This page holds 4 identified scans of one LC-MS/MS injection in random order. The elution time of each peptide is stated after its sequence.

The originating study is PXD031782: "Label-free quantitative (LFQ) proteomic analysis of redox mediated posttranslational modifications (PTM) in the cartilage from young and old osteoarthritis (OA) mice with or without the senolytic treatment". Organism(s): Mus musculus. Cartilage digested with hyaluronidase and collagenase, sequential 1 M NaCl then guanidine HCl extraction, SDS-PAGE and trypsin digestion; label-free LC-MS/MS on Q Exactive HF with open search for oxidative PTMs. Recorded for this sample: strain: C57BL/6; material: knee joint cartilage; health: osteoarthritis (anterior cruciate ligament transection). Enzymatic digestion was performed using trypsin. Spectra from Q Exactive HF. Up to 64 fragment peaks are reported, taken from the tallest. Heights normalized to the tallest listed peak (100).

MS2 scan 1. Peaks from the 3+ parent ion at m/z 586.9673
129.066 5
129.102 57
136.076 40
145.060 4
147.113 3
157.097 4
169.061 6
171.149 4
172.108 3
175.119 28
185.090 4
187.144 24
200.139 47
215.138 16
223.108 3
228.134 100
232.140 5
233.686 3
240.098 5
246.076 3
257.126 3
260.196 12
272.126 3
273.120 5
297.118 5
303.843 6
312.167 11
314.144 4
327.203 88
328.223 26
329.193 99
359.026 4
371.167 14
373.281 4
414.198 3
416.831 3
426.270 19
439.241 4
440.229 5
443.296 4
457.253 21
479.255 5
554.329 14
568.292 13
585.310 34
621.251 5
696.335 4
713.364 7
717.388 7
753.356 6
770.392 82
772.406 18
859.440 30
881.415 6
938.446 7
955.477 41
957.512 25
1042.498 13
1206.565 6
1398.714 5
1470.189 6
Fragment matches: 228.134 is b2, 329.193 is y3, 327.203 is b3, 770.392 is y7, 129.102 is a1, 200.139 is a2, 955.477 is y9, 136.076 is imm Y, 585.310 is y5, 175.119 is y1, 457.253 is y4, 426.270 is b4, 371.167 is int GQGQ, 554.329 is b5, 1042.498 is y10, 312.167 is y3-NH3, 938.446 is y9-NH3, 717.388 is b6, 713.364 is y6, 881.415 is y8-NH3, 753.356 is y7-NH3, 440.229 is y4-NH3, 232.140 is y2, 273.120 is int SGQ, 439.241 is y4-H2O, 696.335 is y6-NH3, 145.060 is int SG, 314.144 is int QGQ, 157.097 is b1, 257.126 is int QQ
Peptide call: (+57.02)-VAVVQYSGQGQQQPGR (confidence 0.90)
Retention time: 21.7 min

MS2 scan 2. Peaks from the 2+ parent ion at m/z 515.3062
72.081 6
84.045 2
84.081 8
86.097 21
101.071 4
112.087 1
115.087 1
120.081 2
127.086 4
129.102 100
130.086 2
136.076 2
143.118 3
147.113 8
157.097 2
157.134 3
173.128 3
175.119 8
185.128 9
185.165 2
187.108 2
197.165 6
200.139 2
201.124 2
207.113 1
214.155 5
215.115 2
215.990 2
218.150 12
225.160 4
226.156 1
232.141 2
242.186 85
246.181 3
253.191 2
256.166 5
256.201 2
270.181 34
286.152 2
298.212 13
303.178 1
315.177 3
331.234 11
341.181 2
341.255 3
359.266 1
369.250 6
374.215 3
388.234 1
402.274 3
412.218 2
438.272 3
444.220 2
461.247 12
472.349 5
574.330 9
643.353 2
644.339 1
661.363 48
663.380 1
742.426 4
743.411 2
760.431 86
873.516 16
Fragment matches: 129.102 is a1, 760.431 is y8, 242.186 is a2, 661.363 is y7, 270.181 is b2, 86.097 is imm L/I, 873.516 is y9, 461.247 is y5, 574.330 is y6, 175.119 is y1, 72.081 is imm V, 369.250 is b3, 742.426 is y8-H2O, 341.255 is a3, 173.128 is int SL-CO, 438.272 is b4-H2O, 374.215 is y4, 286.152 is y3-NH3, 643.353 is y7-H2O, 201.124 is int SL, 232.141 is y2, 157.097 is b1, 187.108 is int VS, 215.115 is y2-NH3, 743.411 is y8-NH3, 444.220 is y5-NH3, 303.178 is y3, 112.087 is imm R-NH3, 644.339 is y7-NH3
Peptide call: (+57.02)-VLVSLSAAGR (confidence 0.85); alternatively something else (confidence 0.15)
Retention time: 30.7 min

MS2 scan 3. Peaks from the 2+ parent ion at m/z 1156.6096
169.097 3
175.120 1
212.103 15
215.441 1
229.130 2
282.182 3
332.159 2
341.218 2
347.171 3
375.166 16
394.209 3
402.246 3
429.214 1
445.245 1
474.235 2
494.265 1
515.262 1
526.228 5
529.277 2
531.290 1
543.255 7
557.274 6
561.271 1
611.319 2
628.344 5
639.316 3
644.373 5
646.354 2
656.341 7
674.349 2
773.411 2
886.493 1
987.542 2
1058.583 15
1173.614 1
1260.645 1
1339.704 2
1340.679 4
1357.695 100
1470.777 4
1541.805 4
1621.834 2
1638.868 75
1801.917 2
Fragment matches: 1357.695 is y12, 1638.868 is y15, 375.166 is int PNY, 212.103 is int PN, 1058.583 is y9, 656.341 is b6-H2O, 543.255 is int PNYPA, 644.373 is y5, 1541.805 is y14, 1340.679 is y12-NH3, 1470.777 is y13, 282.182 is b3-H2O, 169.097 is b2-H2O, 402.246 is y3, 1339.704 is y12-H2O, 332.159 is int YPA, 773.411 is y6, 1621.834 is y15-NH3, 987.542 is y8, 646.354 is a6, 1801.917 is y16, 674.349 is b6, 1173.614 is y10, 445.245 is int YPAI, 1260.645 is y11, 531.290 is y4, 886.493 is y7, 175.120 is y1, 494.265 is b5-NH3
Peptide call: VSLPNYPAIPSDATLEIQ(+0.98)NLR (confidence 0.95)
Retention time: 53.3 min

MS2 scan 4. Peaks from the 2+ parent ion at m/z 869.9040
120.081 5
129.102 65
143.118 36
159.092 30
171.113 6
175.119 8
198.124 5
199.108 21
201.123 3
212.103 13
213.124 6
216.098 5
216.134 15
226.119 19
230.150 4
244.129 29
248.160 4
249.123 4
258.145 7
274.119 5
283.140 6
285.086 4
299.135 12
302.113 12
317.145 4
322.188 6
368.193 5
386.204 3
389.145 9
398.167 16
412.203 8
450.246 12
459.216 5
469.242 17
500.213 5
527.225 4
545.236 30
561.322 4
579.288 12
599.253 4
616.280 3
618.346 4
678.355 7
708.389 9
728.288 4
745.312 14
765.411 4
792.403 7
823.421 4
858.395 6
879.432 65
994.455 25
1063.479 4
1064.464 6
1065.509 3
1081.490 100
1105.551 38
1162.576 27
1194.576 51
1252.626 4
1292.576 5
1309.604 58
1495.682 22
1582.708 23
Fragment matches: 1081.490 is y9, 879.432 is y7, 129.102 is a1, 1309.604 is y11, 1194.576 is y10, 545.236 is b4, 159.092 is imm W, 244.129 is b2, 994.455 is y8, 1582.708 is y13, 1495.682 is y12, 226.119 is b2-H2O, 216.134 is a2, 579.288 is y4, 302.113 is int WD, 450.246 is y3, 389.145 is int SWD, 412.203 is b3-H2O, 175.119 is y1, 792.403 is y6, 678.355 is y5, 322.188 is y2, 1064.464 is y9-NH3, 1292.576 is y11-NH3, 274.119 is int SW, 120.081 is imm F, 1063.479 is y9-H2O, 527.225 is b4-H2O, 201.123 is int IS
Peptide call: (+57.02)-VSWDISDSNVEQFR (confidence 0.85); alternatively something else (confidence 0.15)
Retention time: 42.6 min